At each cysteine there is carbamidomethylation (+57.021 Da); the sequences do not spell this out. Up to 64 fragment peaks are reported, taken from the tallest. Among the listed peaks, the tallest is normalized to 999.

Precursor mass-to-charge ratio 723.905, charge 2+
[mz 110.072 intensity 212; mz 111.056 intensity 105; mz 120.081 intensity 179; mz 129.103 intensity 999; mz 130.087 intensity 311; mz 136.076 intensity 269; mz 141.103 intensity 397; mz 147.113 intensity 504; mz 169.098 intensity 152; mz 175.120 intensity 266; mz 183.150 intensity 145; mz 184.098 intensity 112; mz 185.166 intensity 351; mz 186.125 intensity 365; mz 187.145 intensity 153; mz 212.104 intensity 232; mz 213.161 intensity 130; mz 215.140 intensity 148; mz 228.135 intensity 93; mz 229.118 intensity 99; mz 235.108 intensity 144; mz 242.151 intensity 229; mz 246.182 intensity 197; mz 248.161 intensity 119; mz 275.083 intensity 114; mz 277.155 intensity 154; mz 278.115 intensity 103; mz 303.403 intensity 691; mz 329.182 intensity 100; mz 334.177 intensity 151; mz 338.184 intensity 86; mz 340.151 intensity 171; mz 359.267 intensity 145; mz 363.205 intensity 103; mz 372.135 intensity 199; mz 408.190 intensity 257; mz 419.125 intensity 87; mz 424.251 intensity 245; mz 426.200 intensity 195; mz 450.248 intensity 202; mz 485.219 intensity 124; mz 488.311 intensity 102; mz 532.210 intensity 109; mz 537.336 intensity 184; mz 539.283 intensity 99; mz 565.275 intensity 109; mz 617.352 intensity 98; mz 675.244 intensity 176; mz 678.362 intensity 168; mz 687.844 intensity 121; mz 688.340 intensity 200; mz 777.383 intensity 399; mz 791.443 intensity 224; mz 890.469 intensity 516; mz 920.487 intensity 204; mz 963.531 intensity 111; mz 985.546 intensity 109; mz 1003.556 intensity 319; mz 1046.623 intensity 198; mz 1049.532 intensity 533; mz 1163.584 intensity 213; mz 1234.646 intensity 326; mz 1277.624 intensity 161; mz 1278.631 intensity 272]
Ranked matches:
1. VLGKEELLDQFR	0.99
Chemical formula: C65H107N17O20 | Theoretical neutral mass: 1445.7878 Da | Intensity explained: 19% | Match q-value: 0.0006 | Organism: Drosophila melanogaster
Assigned peaks: {"y8": 1049.53, "a2": 185.17, "y10": 1234.65, "y1": 175.12, "y6": 791.44, "y7": 920.49, "y3": 450.25, "imm F": 120.08, "y5": 678.36, "b2": 213.16, "y4": 565.28}

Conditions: Sample from Drosophila melanogaster. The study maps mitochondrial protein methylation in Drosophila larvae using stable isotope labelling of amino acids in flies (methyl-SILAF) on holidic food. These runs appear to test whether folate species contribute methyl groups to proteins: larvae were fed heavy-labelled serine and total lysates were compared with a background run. The digest was prepared with trypsin. The fragments were produced by HCD.